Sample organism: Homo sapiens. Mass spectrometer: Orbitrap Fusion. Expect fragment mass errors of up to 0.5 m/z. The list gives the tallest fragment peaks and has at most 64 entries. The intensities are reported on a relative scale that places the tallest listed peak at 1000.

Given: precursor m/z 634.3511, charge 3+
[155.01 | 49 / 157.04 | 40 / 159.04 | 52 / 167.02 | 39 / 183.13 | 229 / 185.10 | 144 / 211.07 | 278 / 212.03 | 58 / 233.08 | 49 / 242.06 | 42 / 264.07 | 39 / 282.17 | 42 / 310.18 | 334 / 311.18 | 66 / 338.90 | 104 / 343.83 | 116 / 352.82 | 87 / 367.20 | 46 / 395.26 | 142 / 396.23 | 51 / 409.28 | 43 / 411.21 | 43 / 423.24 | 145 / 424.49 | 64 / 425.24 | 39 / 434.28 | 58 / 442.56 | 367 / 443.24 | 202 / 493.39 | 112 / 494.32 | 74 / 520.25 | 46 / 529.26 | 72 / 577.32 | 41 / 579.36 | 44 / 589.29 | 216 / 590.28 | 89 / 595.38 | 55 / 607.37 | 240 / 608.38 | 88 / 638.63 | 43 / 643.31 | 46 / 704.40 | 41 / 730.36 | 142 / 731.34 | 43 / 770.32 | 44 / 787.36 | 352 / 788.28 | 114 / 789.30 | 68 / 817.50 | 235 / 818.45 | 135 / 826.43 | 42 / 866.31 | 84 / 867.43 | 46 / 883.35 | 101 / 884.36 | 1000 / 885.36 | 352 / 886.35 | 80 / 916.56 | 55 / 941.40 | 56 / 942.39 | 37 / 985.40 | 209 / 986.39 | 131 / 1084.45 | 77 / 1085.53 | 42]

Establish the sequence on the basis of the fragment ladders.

The precursor at m/z 634.3511 with charge 3+ has a neutral mass of 1900.031 Da.

y ions read from the C-terminal end; the starting point is water plus a proton (19.018):
y(n) 185.10: +166.08 = an unresolved gap
y(n) 529.26: +344.16 = an unresolved gap
y(n) 643.31: +114.05 = N
y(n) 730.36: +87.05 = S
y(n) 787.36: +57.00 = G
y(n) 884.36: +97.00 = P
y(n) 985.40: +101.04 = T
y(n) 1084.45: +99.05 = V
Intact peptide (MH+) less the final y ion: 816.59 = an unresolved gap

From a start of one proton (1.007), the b ions read from the N-terminal end:
b2 211.07: +210.06 = a mass that would fit L/I + P
b3 310.18: +99.11 = V
b4 423.24: +113.06 = L/I
b5 520.25: +97.01 = P
b6 607.37: +87.12 = S
b7 704.40: +97.03 = P
b8 817.50: +113.10 = L/I
b9 916.56: +99.06 = V

So far the sequence reads [gap 210.06]VLPSPLVTPGSN[gap 344.16][gap 166.08], with masses in place of the unread parts. L = Leu or Ile.

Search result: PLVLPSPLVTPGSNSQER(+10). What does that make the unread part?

210.06 = PL (calculated 210.137)
344.16 = SQE (calculated 344.133)
166.08 = R(+10) (calculated 166.109)
The peptide's calculated mass is 1900.029 Da.

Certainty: very strong, 99%
Fragment assignments:
185.10	y1+
529.26	y4+
643.31	y5+
730.36	y6+
787.36	y7+
884.36	y8+
442.56	y8++
985.40	y9+
493.39	y9++
1084.45	y10+
211.07	b2+
310.18	b3+
423.24	b4+
520.25	b5+
607.37	b6+
704.40	b7+
352.82	b7++
817.50	b8+
916.56	b9+
770.32	y7-NH3+
866.31	y8-H2O+
589.29	b6-H2O+
577.32	b12-H2O++
183.13	a2+
282.17	a3+
395.26	a4+
579.36	a6+
590.28	b6-H2O+ isotope
608.38	b6+ isotope
731.34	y6+ isotope
788.28	y7+ isotope
818.45	b8+ isotope
885.36	y8+ isotope
986.39	y9+ isotope
1085.53	y10+ isotope